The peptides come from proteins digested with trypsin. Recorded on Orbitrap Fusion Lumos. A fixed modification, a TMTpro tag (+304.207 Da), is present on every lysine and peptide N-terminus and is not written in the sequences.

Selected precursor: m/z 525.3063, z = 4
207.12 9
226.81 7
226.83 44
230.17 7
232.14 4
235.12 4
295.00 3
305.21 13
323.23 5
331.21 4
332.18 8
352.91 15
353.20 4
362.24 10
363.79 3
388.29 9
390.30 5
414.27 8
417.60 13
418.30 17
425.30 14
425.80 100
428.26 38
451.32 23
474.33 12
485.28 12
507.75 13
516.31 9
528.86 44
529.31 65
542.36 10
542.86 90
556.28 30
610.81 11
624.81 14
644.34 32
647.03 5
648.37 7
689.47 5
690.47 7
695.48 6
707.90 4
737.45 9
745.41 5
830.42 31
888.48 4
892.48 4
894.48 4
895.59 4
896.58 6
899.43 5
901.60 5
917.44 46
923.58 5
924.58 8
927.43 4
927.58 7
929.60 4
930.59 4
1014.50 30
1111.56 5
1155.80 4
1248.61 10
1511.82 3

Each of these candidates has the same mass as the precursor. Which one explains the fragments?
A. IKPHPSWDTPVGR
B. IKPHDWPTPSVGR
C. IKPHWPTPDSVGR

A fits best.

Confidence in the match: 99%
Marked peaks:
m/z 207.12: PH-CO internal
m/z 232.14: y2+
m/z 235.12: PH internal
m/z 305.21: tag ion
m/z 331.21: y3+
m/z 362.24: b4+++
m/z 390.30: a1+
m/z 418.30: b1+
m/z 425.80: b2++
m/z 428.26: y4+
m/z 474.33: b3++
m/z 507.75: y9++
m/z 529.31: y5+
m/z 542.86: b4++
m/z 624.81: y11++
m/z 644.34: y6+
m/z 830.42: y7+
m/z 899.43: y8-H2O+
m/z 917.44: y8+
m/z 1014.50: y9+
m/z 1248.61: y11+